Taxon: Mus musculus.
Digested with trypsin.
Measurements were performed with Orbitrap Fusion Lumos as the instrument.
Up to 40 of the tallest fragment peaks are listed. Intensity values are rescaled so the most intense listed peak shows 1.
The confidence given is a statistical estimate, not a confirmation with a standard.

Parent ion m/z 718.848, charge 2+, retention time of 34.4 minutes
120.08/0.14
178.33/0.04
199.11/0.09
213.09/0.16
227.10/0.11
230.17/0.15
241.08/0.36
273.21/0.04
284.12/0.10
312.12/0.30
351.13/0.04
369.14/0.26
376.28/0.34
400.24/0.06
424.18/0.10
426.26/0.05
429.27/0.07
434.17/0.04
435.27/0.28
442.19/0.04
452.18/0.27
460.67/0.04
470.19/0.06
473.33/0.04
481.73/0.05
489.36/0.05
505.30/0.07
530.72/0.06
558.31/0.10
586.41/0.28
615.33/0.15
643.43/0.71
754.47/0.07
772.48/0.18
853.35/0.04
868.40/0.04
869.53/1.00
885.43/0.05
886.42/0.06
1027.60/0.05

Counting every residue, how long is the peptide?
Residues: 11.

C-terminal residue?
Lysine, K.

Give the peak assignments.
376.28 y1 +K[+229.1629] | 489.36 y2 +I | 586.41 y3 +P | 643.43 y4 +G | 772.48 y5 +E | 869.53 y6 +P | 435.27 y6^2 | 1027.60 y8 +GT | 754.47 y5-H2O | 426.26 y6-H2O^2 | 505.30 y8-H2O^2 | 241.08 b2-H3PO4 | 312.12 b3-H3PO4 | 369.14 b4-H3PO4 | 470.19 b5-H3PO4 | 199.11 internal TP | 227.10 internal PE | 284.12 internal PEG | 230.17 tag ion

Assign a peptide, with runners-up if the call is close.
[+42.0106]-S[+79.9663]EAGTPEGPIK[+229.1629] (99%)

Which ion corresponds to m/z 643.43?
The annotation at m/z 643.43 is y4, which stands for the last 4 residues (GPIK), charge 1+.

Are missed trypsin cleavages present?
There are none.

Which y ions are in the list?
y1, y2, y3, y4, y5, y6 and y8.